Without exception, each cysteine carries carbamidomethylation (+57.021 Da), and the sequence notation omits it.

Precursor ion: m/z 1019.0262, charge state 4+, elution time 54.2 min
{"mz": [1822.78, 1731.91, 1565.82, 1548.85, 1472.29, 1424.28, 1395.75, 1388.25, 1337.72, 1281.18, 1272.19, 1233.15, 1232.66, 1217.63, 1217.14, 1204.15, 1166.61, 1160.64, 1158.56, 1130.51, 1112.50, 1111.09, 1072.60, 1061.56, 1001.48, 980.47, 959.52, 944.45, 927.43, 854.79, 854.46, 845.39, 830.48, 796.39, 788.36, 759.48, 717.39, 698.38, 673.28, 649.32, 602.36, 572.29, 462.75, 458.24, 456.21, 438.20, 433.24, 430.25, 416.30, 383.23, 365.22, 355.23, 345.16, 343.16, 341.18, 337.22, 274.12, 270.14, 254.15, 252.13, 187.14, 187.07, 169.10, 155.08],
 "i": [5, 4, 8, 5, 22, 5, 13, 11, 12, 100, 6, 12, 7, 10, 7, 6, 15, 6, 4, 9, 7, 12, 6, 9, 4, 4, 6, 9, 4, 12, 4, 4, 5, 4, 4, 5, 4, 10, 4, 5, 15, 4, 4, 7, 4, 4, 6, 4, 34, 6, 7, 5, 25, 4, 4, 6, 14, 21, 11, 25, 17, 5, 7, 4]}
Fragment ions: 416.30: y3 +LRK | 602.36: y5 +AD | 717.39: y6 +D | 830.48: y7 +L | 959.52: y8 +E | 1072.60: y9 +I | 1395.75: y12 +PPE | 698.38: y12^2 | 1061.56: y18^2 | 1111.09: y19^2 +V | 1160.64: y20^2 +V | 1204.15: y21^2 +S | 1232.66: y22^2 +G | 1281.18: y23^2 +P | 854.46: y23^3 | 1337.72: y24^2 +L | 1388.25: y25^2 +T | 1472.29: y27^2 +PA | 274.12: b2 +IC | 345.16: b3 +A | 458.24: b4 +I | 572.29: b5 +N | 788.36: b7 +SE | 845.39: b8 +G | 944.45: b9 +V | 1001.48: b10 +G | 1130.51: b11 +E | 1272.19: y23-H2O^2 | 927.43: b9-NH3 | 1112.50: b11-H2O | 430.25: a4 | 155.08: int(PG) | 169.10: int(PA) | 187.07: int(EG) | 252.13: int(PAT-H2O) | 270.14: int(PAT) | 341.18: int(PGSV) | 343.16: int(EGVG) | 383.23: int(PATL) | 854.79: y23^3 M+1 | 1233.15: y22^2 M+1
Peptide: ICAINSEGVGEPATLPGSVVAQERIEPPEIELDADLRK
Confidence: 0.99
Modified residues: only the fixed ones
Formula: C175H290N48O61S
Calculated mass: 4072.0787 Da
Precursor mass error: -0.7 ppm
Intensity explained: 76%
Bond coverage: 24 of 37
Protein: Titin (TTN, Q8WZ42)
Protein positions: 26005-26042
Observed mass: 4072.076 Da
Order not fixed by the main ion series: I1-C2, S6-E7, P12-A13, A21-E26, P27-E29, A34-D35, L36-K38

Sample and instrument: Origin (species): Homo sapiens. Sample details: clinical group: histologically normal; time: fetal; material: heart; extract: basic reversed-phase peptide fractionation; method: basic reversed-phase fractionation, LTQ Orbitrap Elite; fraction: 02. Proteolysis: trypsin. Fragmentation | HCD.